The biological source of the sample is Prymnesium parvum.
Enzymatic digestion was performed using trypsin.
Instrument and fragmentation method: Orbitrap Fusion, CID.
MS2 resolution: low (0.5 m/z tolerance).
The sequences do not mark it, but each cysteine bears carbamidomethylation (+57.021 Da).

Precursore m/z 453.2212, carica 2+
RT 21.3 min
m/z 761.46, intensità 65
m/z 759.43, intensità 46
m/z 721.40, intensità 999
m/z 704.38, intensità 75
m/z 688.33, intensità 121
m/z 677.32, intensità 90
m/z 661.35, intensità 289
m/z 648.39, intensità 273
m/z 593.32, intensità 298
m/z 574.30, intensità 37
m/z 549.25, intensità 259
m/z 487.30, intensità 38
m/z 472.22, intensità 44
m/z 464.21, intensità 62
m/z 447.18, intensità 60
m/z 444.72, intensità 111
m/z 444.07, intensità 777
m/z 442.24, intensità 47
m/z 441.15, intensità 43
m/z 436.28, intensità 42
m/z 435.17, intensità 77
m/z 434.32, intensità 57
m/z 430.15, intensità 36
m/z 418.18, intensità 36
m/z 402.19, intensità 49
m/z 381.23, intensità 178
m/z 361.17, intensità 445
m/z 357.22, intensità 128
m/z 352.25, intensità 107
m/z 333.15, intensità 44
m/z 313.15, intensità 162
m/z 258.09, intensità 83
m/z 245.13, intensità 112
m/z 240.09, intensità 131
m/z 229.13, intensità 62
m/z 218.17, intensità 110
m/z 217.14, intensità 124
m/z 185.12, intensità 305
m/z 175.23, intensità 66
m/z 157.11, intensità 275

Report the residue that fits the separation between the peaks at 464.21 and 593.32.
The residue matching the gap of 129.11 is glutamate (E), residue mass 129.04.

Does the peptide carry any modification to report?
No modifications to list.

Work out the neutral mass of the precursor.
Result 904.428 Da; calc: (m/z − 1.00728) × 2.

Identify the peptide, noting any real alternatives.
  AIQEMDAK (confidence 0.99)

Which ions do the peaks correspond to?
157.11 a(2) | 185.12 b(2) | 218.17 y(2) | 313.15 b(3) | 333.15 y(3) | 352.25 y(6)-18^2 | 361.17 y(6)^2 | 442.24 b(4) | 444.07 precursor-18^2 | 447.18 y(4)-17 | 464.21 y(4) | 593.32 y(5) | 688.33 b(6) | 704.38 y(6)-17 | 721.40 y(6) | 759.43 b(7)

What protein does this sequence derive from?
CSC1/OSCA1-like cytosolic domain-containing protein (AB1Y20_010460, A0AB34IPL9), residues 350 to 357.